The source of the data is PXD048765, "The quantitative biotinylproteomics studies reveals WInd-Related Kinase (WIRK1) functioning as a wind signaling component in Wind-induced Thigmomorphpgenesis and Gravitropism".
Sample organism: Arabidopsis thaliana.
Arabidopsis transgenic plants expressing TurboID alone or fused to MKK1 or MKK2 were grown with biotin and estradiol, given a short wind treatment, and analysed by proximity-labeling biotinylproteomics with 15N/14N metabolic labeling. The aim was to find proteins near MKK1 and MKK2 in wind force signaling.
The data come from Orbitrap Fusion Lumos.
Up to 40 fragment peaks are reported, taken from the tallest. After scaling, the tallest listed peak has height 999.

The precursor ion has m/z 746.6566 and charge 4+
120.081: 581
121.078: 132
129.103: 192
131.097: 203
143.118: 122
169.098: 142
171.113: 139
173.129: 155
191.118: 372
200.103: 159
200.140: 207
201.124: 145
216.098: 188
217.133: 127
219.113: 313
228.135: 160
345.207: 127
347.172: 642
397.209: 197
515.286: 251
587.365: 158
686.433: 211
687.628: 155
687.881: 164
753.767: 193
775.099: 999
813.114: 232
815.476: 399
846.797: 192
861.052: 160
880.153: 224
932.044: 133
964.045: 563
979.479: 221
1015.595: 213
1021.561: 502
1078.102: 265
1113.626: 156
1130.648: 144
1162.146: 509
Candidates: {"FAQVTNPAIDPLREGLVM(+15.99)SLEVNIGKR": "99%"}
Modifications: oxidation on M18
Matched intensity: 78%
Backbone bonds with an ion: 13 of 26
Neutral mass: 2982.597 Da
Residues whose order the peaks leave open: F1-A2, P11-M18, S19-L20, N23-R27
Identified fragments: 587.37 y5; 686.43 y6; 815.48 y7; 1015.60 y9; 964.05 y17²⁺; 1021.56 y18²⁺; 1078.10 y19²⁺; 1113.63 y20²⁺; 1162.15 y21²⁺; 775.10 y21³⁺; 813.11 y22³⁺; 846.80 y23³⁺; 219.11 b2; 347.17 b3; 932.04 y17-CH4SO²⁺; 191.12 a2; 143.12 internal-GL-CO; 169.10 internal-PA; 171.11 internal-GL; 173.13 internal-VT-CO; 200.10 internal-AQ; 200.14 internal-QV-CO; 201.12 internal-VT; 216.10 internal-TN; 228.14 internal-QV; 397.21 internal-PAID; 120.08 imm. F